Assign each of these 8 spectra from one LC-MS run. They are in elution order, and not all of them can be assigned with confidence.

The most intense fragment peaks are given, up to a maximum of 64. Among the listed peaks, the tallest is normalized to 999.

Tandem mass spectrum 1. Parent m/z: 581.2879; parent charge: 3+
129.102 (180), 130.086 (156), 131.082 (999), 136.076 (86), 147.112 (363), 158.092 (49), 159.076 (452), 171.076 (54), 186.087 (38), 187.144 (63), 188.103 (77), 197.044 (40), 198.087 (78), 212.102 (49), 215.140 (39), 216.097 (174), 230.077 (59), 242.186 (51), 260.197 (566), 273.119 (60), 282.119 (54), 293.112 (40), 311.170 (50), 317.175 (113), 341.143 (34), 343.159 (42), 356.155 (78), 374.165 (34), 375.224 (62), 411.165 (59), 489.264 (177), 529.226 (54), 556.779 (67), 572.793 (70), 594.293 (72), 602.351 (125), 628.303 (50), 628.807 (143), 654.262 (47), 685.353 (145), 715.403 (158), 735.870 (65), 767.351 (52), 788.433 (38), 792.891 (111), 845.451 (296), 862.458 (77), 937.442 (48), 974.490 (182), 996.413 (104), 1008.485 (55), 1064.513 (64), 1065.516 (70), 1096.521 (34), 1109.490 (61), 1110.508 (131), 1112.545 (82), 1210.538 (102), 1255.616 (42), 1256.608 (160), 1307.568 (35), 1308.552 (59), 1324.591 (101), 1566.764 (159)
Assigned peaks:
147.112 → y1+ +K
260.197 → y2+ +I
375.224 → y3+ +D
489.264 → y4+ +N
602.351 → y5+ +I
788.433 → y6+ +W
845.451 → y7+ +G
974.490 → y8+ +E
1255.616 → y11+ +GSH
628.303 → y11++
159.076 → b2+ +SA
273.119 → b3+ +N
374.165 → b4+ +T
129.102 → y1-H2O+
130.086 → y1-NH3+
242.186 → y2-H2O+
1566.764 → y14-NH3+
356.155 → b4-H2O+
131.082 → a2+
158.092 → internal-AN-CO
186.087 → internal-AN
187.144 → internal-TL-CO
188.103 → internal-NT-CO
198.087 → internal-NT-H2O
215.140 → internal-TL
216.097 → internal-NT
230.077 → internal-ND
282.119 → internal-GSH
343.159 → internal-IND
411.165 → internal-GSHE
Peptide call: SANTLGSHEGWINDIK (confident, 99%)
PTMs: none
Error: -0.7 ppm
Explained intensity: 65%
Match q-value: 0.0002
Order taken from the database: S1-A2, G6-H8

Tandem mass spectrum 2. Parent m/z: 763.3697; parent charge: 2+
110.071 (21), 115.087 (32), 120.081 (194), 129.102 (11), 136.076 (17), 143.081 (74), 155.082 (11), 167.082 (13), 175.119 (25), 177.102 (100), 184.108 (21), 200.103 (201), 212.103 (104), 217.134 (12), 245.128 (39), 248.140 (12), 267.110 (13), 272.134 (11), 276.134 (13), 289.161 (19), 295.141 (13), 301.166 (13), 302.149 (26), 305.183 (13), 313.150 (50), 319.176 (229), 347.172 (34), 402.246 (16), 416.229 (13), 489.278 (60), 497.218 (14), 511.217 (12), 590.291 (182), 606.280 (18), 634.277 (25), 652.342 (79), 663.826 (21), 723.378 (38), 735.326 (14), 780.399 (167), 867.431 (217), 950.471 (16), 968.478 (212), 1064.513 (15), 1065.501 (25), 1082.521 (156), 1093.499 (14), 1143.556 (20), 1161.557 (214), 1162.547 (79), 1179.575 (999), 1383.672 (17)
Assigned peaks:
175.119 → y1+ +R
289.161 → y2+ +N
402.246 → y3+ +L
489.278 → y4+ +S
652.342 → y5+ +Y
723.378 → y6+ +A
780.399 → y7+ +G
867.431 → y8+ +S
968.478 → y9+ +T
1082.521 → y10+ +N
1179.575 → y11+ +P
590.291 → y11++
663.826 → y12++ +F
1383.672 → y13+ +G
143.081 → b2+ +AA
200.103 → b3+ +G
347.172 → b4+ +F
272.134 → y2-NH3+
950.471 → y9-H2O+
1064.513 → y10-H2O+
1065.501 → y10-NH3+
1161.557 → y11-H2O+
1162.547 → y11-NH3+
115.087 → a2+
319.176 → a4+
184.108 → internal-PN-CO
212.103 → internal-PN
217.134 → internal-FP-CO
245.128 → internal-FP
276.134 → internal-AGF
295.141 → internal-PNT-H2O
302.149 → internal-GFP
313.150 → internal-PNT
120.081 → Imm-F
136.076 → Imm-Y
Peptide call: AAGFPNTSGAYSLNR (probable, 90%)
PTMs: none
Error: -4.8 ppm
Explained intensity: 92%
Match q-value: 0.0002
Order taken from the database: none

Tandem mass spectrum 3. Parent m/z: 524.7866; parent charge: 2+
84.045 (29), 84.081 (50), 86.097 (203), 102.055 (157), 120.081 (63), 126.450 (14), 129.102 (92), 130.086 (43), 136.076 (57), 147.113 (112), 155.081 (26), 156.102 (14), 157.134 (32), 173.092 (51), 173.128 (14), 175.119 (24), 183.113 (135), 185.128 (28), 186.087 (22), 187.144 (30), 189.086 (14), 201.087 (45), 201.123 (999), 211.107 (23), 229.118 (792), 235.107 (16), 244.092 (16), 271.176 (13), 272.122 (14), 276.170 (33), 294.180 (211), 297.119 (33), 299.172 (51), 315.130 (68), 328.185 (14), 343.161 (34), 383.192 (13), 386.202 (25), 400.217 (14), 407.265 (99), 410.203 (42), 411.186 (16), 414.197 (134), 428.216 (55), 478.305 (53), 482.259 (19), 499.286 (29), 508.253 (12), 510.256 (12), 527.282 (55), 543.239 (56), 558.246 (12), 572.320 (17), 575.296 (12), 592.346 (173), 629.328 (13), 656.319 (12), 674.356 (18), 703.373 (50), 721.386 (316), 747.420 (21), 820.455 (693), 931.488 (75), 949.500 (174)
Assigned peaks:
147.113 → y1+ +K
294.180 → y2+ +F
407.265 → y3+ +L
478.305 → y4+ +A
592.346 → y5+ +N
721.386 → y6+ +E
820.455 → y7+ +V
949.500 → y8+ +E
229.118 → b2+ +VE
328.185 → b3+ +V
129.102 → y1-H2O+
130.086 → y1-NH3+
276.170 → y2-H2O+
703.373 → y6-H2O+
931.488 → y8-H2O+
211.107 → b2-H2O+
201.123 → a2+
157.134 → internal-AL-CO
185.128 → internal-AL
186.087 → internal-NA
244.092 → internal-EN
297.119 → internal-ENA-H2O
299.172 → internal-NAL
315.130 → internal-ENA
343.161 → internal-VEN
414.197 → internal-VENA
428.216 → internal-ENAL
84.045 → Imm-E-H2O
84.081 → Imm-K-NH3
86.097 → Imm-L/I
102.055 → Imm-E
120.081 → Imm-F
Peptide call: VEVENALFK (confident, 99%)
PTMs: none
Error: -1.3 ppm
Explained intensity: 85%
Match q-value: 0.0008
Order taken from the database: none

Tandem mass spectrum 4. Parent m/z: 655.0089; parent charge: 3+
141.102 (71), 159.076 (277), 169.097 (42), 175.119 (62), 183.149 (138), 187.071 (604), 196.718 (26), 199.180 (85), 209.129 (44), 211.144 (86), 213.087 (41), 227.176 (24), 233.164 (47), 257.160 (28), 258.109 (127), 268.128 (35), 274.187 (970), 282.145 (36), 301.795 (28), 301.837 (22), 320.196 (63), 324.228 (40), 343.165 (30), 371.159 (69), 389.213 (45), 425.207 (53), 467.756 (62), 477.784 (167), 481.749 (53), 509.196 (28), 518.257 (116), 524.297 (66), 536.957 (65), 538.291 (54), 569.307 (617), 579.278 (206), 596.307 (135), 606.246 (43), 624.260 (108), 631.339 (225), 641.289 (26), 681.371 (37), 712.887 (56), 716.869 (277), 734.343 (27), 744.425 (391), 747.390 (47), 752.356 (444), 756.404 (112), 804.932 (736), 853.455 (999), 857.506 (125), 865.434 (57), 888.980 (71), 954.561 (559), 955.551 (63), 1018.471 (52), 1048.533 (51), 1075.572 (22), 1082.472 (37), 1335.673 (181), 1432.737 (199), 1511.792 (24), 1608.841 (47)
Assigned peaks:
175.119 → y1+ +R
274.187 → y2+ +V
389.213 → y3+ +D
518.257 → y4+ +E
631.339 → y5+ +I
744.425 → y6+ +L
857.506 → y7+ +I
954.561 → y8+ +P
477.784 → y8++
712.887 → y13++
1511.792 → y14+ +S
756.404 → y14++
1608.841 → y15+ +P
804.932 → y15++
853.455 → y16++ +P
569.307 → y16+++
888.980 → y17++ +A
187.071 → b2+ +DA
258.109 → b3+ +A
257.160 → y2-NH3+
747.390 → y14-H2O++
159.076 → a2+
141.102 → internal-AP-CO
169.097 → internal-AP
183.149 → internal-PI-CO
199.180 → internal-IL-CO
211.144 → internal-PI
227.176 → internal-IL
282.145 → internal-PPS
324.228 → internal-PIL
Peptide call: DAAPPSSN(-17.03)GTKPILIEDVR (likely, 70%)

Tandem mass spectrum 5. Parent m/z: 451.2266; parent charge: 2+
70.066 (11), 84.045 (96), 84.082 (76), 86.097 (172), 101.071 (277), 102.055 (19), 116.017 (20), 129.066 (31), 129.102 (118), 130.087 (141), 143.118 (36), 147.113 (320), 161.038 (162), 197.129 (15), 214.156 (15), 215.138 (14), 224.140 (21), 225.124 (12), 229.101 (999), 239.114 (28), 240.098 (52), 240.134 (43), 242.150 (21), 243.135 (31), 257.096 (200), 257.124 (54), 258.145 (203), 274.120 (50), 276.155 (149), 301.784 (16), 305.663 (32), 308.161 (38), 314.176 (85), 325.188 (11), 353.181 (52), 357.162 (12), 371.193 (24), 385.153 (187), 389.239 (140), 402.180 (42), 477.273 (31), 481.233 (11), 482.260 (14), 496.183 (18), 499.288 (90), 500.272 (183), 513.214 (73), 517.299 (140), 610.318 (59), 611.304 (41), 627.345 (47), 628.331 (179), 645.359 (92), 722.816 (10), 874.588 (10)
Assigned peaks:
147.113 → y1+ +K
276.155 → y2+ +E
389.239 → y3+ +L
517.299 → y4+ +Q
628.331 → y5+ +Q(-17.03)
274.120 → b2+ +C(+57.02)I
385.153 → b3+ +Q(-17.03)
513.214 → b4+ +Q
129.102 → y1-H2O+
130.087 → y1-NH3+
258.145 → y2-H2O+
499.288 → y4-H2O+
500.272 → y4-NH3+
610.318 → y5-H2O+
611.304 → y5-NH3+
305.663 → y5-H2O++
496.183 → b4-NH3+
357.162 → a3+
197.129 → internal-IQ(-17.03)-CO
214.156 → internal-QL-CO
215.138 → internal-LE-CO
225.124 → internal-IQ(-17.03)
240.098 → internal-Q(-17.03)Q
242.150 → internal-QL
243.135 → internal-LE
353.181 → internal-IQ(-17.03)Q
371.193 → internal-QLE
84.045 → Imm-E-H2O
84.082 → Imm-K-NH3
86.097 → Imm-L/I
101.071 → Imm-Q
102.055 → Imm-E
Peptide call: C(+57.02)IQ(-17.03)QLEK (possible, 50%); C(+57.02)IQQ(-17.03)LEK (unlikely, 20%)
Positional isomers that this scan does not fully resolve.

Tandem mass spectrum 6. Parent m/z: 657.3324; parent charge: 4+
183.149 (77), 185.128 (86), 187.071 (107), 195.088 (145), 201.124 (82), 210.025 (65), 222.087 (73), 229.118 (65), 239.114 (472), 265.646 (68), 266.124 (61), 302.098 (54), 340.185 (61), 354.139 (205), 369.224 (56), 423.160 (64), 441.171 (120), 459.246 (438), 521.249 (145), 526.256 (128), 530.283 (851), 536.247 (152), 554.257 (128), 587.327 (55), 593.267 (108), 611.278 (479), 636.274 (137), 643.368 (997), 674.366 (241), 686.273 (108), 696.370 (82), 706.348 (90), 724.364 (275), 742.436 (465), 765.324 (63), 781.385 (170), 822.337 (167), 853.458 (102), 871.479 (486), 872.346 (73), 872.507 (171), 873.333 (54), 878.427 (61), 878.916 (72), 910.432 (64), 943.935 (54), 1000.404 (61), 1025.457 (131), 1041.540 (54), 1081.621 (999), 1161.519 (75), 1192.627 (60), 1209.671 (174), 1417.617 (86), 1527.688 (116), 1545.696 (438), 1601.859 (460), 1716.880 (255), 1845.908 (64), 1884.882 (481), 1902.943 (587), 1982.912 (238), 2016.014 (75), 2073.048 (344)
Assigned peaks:
459.246 → y3+ +HFR
530.283 → y4+ +A
265.646 → y4++
643.368 → y5+ +L
742.436 → y6+ +V
871.479 → y7+ +E
1081.621 → y9+ +PI
1209.671 → y10+ +Q
1601.859 → y14+
1716.880 → y15+ +D
1845.908 → y16+ +E
1902.943 → y17+ +G
2016.014 → y18+ +L
2073.048 → y19+ +G
239.114 → b2+ +TH
354.139 → b3+ +D
441.171 → b4+ +S
554.257 → b5+ +I
611.278 → b6+ +G
724.364 → b7+ +L
781.385 → b8+ +G
910.432 → b9+ +E
1025.457 → b10+ +D
1417.617 → b14+
1545.696 → b15+ +Q
878.427 → b17++ +PI
1884.882 → b18+ +E
853.458 → y7-H2O+
423.160 → b4-H2O+
536.247 → b5-H2O+
593.267 → b6-H2O+
706.348 → b7-H2O+
1161.519 → b12-H2O+
1527.688 → b15-H2O+
696.370 → a7+
185.128 → internal-LA
187.071 → internal-GE
201.124 → internal-SI
229.118 → internal-EV
266.124 → internal-HQ
302.098 → internal-GED
340.185 → internal-PIE
674.366 → internal-PTHQPI
Peptide call: THDSIGLGEDGPTHQPIEVLAHFR (confident, 99%)
PTMs: none
Error: +2.6 ppm
Explained intensity: 84%
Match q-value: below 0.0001
Order taken from the database: T1-H2, G11-H14, P16-I17, H22-R24

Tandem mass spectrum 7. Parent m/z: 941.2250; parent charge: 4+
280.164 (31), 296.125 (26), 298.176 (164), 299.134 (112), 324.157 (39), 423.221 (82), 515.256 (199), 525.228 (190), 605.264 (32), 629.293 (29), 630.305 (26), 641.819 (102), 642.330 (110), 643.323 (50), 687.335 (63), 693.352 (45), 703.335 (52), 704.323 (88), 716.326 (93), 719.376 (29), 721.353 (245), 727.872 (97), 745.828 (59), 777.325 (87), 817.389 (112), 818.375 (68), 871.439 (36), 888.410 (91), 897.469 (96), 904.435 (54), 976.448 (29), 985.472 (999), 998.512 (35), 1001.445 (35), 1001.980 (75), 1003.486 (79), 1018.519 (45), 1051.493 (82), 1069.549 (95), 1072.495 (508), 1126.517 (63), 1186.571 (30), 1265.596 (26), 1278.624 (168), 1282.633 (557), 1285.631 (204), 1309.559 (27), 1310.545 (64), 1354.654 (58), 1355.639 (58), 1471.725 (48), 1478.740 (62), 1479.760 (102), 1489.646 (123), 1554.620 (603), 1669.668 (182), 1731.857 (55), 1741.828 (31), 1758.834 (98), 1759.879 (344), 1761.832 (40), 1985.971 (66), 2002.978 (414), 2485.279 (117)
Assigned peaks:
515.256 → y4+
629.293 → y5+ +N
716.326 → y6+ +S
817.389 → y7+ +T
888.410 → y8+ +A
985.472 → y9+ +P
1072.495 → y10+ +S
1282.633 → y12+ +PL
641.819 → y12++
1478.740 → y14+ +PV
2002.978 → y19+
1001.980 → y19++
897.469 → b8+
998.512 → b9+ +T
1069.549 → b10+ +A
1285.631 → b12+ +TD
643.323 → b12++
1471.725 → b14+ +SV
1265.596 → y12-NH3+
1985.971 → y19-NH3+
1186.571 → y23-NH3++
1354.654 → b13-H2O+
1355.639 → b13-NH3+
727.872 → b14-NH3++
1741.828 → b17-NH3+
871.439 → b17-NH3++
280.164 → internal-PIS-H2O
298.176 → internal-PIS
299.134 → internal-PNS
423.221 → internal-PEPV
525.228 → internal-PNSPE
Peptide call: SERPISQVTATDSVSSIPNSPEPVPLSPATSNPQDR via the M+1 peak (probable, 90%)
PTMs: none
Explained intensity: 59%
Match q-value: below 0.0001
Order taken from the database: S1-V8, T11-D12, S13-V14, S15-I17, P18-E22, P23-V24, P25-L26, P33-R36

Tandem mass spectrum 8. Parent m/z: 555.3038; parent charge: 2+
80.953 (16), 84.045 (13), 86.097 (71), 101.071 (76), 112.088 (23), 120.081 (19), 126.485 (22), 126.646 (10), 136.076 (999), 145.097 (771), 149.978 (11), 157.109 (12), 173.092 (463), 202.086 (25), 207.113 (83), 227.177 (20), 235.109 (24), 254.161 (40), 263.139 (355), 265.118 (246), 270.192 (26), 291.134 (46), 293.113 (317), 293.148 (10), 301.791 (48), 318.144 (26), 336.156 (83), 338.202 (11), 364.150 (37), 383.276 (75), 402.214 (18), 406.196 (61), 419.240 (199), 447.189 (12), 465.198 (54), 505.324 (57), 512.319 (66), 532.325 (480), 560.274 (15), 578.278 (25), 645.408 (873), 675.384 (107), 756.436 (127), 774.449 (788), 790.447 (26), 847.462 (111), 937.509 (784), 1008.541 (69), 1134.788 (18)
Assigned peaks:
263.139 → y2+ +PF
419.240 → y3+ +R
532.325 → y4+ +L
645.408 → y5+ +L
774.449 → y6+ +E
937.509 → y7+ +Y
1008.541 → y8+ +A
173.092 → b2+ +TA
336.156 → b3+ +Y
465.198 → b4+ +E
578.278 → b5+ +L
847.462 → b7+ +LR
402.214 → y3-NH3+
756.436 → y6-H2O+
318.144 → b3-H2O+
447.189 → b4-H2O+
560.274 → b5-H2O+
145.097 → a2+
207.113 → internal-AY-CO
227.177 → internal-LL
235.109 → internal-AY
254.161 → internal-RP
265.118 → internal-YE-CO
270.192 → internal-LR
293.113 → internal-YE
364.150 → internal-AYE
383.276 → internal-LLR
406.196 → internal-YEL
512.319 → internal-ELLR
84.045 → Imm-E-H2O
86.097 → Imm-L/I
112.088 → Imm-R-NH3
120.081 → Imm-F
136.076 → Imm-Y
Peptide call: TAYELLRPF (confident, 99%)
PTMs: none
Error: +1.2 ppm
Explained intensity: 94%
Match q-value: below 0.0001
Order taken from the database: P8-F9

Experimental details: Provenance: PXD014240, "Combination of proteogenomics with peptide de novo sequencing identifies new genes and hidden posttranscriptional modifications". Sample: Sordaria macrospora. Recorded for this sample: strain: R19027 (wild type); genotype: wild type; genome: PRJNA391581; material: mycelium; time: 7 days; medium: BMM liquid medium; method: trypsin digestion, pH 8. Digestion protease: trypsin.